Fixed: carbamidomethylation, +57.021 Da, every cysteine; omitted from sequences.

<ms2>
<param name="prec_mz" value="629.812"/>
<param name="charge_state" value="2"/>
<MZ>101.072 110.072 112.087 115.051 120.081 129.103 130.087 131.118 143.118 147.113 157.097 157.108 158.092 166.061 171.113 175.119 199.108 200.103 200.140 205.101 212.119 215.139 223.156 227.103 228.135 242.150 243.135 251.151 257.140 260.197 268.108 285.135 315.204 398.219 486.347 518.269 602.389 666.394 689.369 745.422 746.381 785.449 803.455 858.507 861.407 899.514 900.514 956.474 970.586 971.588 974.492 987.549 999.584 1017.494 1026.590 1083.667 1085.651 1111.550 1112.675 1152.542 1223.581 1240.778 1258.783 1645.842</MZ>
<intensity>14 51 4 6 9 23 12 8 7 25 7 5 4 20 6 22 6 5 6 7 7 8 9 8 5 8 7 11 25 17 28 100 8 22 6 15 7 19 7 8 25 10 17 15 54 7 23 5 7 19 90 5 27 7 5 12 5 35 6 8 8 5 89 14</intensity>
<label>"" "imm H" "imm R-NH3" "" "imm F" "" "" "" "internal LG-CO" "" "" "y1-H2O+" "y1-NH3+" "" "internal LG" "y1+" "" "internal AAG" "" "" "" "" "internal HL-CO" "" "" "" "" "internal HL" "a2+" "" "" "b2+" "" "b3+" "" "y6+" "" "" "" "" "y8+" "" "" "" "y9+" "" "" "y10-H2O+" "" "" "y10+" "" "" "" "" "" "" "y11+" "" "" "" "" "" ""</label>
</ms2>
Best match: FHLDDLGSAAGR - high
Explained intensity: 47%
From protein: Mycothiol-dependent maleylpyruvate isomerase metal-binding domain-containing protein (SRIMR7_37675, A0ABY3ZCN6)
Residues: 100-111
Precursor neutral mass: 1257.609 Da
Order not fixed by the main ion series: D5-L6, G7-G11

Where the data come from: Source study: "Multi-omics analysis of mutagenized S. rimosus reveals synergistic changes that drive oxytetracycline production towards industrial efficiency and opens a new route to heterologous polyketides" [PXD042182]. The sample was taken from Streptomyces rimosus subsp. rimosus. The sample: material: cells. The enzyme used for digestion was trypsin. The instrument was Q Exactive HF. Multiply charged fragments may be listed at their singly charged m/z, since the data were charge-deconvoluted.